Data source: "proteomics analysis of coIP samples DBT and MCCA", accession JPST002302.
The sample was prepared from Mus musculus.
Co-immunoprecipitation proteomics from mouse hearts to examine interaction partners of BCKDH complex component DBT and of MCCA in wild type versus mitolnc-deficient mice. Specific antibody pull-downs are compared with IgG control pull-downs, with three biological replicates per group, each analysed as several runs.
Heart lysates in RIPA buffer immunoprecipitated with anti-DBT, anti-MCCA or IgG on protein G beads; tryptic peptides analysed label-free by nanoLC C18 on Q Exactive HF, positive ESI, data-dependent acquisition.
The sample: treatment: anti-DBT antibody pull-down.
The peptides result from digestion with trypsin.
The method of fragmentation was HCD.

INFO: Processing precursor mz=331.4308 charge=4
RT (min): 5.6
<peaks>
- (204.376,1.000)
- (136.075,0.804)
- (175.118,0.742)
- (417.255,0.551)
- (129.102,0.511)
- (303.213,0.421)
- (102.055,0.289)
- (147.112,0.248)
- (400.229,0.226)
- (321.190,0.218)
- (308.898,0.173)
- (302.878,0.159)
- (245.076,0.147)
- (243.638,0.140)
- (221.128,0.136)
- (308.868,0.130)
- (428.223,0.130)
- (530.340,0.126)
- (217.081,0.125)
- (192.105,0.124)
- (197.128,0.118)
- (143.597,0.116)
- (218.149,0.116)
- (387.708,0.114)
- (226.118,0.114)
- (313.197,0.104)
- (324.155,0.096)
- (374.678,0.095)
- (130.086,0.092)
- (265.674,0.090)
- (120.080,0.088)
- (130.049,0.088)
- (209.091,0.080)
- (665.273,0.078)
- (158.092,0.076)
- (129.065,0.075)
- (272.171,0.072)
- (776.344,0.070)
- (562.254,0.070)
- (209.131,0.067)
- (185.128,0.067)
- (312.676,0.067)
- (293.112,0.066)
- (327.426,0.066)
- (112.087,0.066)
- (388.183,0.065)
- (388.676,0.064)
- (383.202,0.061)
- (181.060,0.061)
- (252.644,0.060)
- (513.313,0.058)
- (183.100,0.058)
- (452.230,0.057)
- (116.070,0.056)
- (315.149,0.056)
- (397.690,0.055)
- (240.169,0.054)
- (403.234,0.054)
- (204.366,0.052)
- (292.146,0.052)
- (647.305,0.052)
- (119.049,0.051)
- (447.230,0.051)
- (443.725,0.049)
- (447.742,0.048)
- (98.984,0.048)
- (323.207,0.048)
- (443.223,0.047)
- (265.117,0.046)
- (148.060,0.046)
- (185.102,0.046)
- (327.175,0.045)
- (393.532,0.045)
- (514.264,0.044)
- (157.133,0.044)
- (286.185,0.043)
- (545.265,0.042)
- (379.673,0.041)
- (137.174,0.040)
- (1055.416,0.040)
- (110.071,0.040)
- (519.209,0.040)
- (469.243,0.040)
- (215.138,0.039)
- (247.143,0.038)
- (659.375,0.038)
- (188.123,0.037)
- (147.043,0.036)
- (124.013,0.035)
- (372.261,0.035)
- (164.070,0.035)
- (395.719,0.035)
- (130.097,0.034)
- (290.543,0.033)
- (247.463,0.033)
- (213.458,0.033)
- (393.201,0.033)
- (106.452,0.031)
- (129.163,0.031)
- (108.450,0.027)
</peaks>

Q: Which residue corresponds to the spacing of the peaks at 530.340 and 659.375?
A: The separation is 129.035, consistent with glutamate (E) at residue mass 129.043.

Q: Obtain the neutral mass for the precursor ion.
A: M = (m/z − 1.00728) × 4 = 1321.694 Da.

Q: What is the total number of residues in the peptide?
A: It has 10 residues.

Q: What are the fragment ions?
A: [(175.118, "y(1)"), (303.213, "y(2)"), (417.255, "y(3)"), (209.131, "y(3)++"), (530.340, "y(4)"), (265.674, "y(4)++"), (659.375, "y(5)"), (387.708, "y(6)++"), (452.230, "y(7)++"), (129.102, "b(2)++"), (158.092, "y(1)-NH3"), (286.185, "y(2)-NH3"), (143.597, "y(2)-NH3++"), (400.229, "y(3)-NH3"), (513.313, "y(4)-NH3"), (321.190, "y(5)-H2O++"), (443.223, "y(7)-H2O++"), (240.169, "b(2)-NH3"), (403.234, "b(3)-NH3"), (647.305, "b(5)-NH3"), (324.155, "b(5)-NH3++"), (776.344, "b(6)-NH3"), (388.183, "b(6)-H2O++"), (388.676, "b(6)-NH3++"), (327.175, "prec-NH3++++"), (217.081, "ED-CO internal"), (245.076, "ED internal"), (265.117, "YE-CO internal"), (293.112, "YE internal"), (102.055, "imm E"), (112.087, "imm R-NH3"), (136.075, "imm Y"), (327.426, "prec-NH3++++ iso1"), (443.725, "y(7)-H2O++ iso1")]

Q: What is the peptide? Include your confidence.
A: KKYEDEINKR - 99%

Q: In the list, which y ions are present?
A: y1, y2, y3, y4, y5, y6 and y7.

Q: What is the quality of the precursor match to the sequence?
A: The error is -3.7 ppm, given a calculated m/z of 331.4320.

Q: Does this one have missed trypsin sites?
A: Count: 3. Location: after K1, K2 and K9.